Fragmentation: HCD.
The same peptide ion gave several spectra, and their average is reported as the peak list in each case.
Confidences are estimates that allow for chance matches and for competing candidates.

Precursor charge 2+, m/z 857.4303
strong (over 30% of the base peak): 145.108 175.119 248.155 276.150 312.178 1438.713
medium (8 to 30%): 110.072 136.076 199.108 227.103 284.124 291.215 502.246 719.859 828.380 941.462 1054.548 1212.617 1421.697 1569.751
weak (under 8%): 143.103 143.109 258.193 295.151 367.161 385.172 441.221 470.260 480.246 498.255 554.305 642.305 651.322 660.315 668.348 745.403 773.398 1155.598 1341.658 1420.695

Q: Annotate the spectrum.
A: 175.119: y1 +R | 312.178: y2 +H | 441.221: y3 +E | 554.305: y4 +L | 668.348: y5 +N | 828.380: y6 +C[+57.0215] | 941.462: y7 +I | 1054.548: y8 +L | 1155.598: y9 +T | 1212.617: y10 +G | 1341.658: y11 +E | 1438.713: y12 +P | 719.859: y12++ | 276.150: b1 +[+144.1021]-M | 502.246: b3 +PE | 660.315: b5 +GT | 773.398: b6 +L | 295.151: y2-NH3 | 651.322: y5-NH3 | 1420.695: y12-H2O | 1421.697: y12-NH3 | 642.305: b5-H2O | 248.155: a1 | 745.403: a6 | 199.108: internal-PE-CO | 227.103: internal-PE | 284.124: internal-PEG | 385.172: internal-PEGT | 498.255: internal-PEGTL | 110.072: Imm-H | 145.108: whole tag

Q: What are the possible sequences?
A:
1) [+144.1021]-MPEGTLIC[+57.0215]NLEHR (0.99)

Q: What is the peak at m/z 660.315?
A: m/z 660.315 is labelled b5, which refers to the first 5 residues (MPEGT), charge 1+.

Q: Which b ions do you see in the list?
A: b1, b3, b5 and b6.

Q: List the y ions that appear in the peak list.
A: y1, y2, y3, y4, y5, y6, y7, y8, y9, y10, y11 and y12.